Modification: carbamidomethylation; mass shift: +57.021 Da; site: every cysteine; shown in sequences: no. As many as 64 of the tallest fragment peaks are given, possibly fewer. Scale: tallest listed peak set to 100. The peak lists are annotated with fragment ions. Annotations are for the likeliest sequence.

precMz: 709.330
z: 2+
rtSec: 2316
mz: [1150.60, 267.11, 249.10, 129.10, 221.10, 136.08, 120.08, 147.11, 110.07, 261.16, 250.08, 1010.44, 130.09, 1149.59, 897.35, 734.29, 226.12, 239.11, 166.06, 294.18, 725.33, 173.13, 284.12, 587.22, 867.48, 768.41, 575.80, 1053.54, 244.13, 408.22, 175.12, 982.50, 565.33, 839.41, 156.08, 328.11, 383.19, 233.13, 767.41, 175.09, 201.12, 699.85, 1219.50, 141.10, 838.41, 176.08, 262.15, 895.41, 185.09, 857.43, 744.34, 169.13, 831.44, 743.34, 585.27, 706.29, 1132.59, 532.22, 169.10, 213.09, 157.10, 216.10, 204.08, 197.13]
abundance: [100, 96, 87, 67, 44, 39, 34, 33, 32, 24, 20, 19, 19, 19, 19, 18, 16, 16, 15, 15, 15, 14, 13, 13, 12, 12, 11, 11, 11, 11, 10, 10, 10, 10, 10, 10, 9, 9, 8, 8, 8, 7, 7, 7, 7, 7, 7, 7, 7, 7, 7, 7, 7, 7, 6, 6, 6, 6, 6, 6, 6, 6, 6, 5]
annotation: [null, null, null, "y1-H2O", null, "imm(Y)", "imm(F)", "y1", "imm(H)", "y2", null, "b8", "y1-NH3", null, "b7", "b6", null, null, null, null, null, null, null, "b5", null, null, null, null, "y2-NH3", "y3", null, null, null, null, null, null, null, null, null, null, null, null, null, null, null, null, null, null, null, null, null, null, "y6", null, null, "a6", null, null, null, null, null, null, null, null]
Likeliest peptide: DGYNHFYLFNK
Match confidence: 0.99
Formula: C68H88N16O18
Calculated monoisotopic mass: 1416.6463 Da
Matched intensity: 32%
Bonds covered: 6 of 10

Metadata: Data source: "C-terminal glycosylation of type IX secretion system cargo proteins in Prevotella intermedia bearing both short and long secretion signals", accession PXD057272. The sample was taken from Prevotella intermedia ATCC 25611 = DSM 20706. Conditions of this sample: strain: ATCC 25611; medium: brain-heart infusion and tryptic soy broth with hemin, vitamin K and cysteine; time: 24 h growth. For digestion, trypsin was used. The instrument was Orbitrap Fusion Lumos.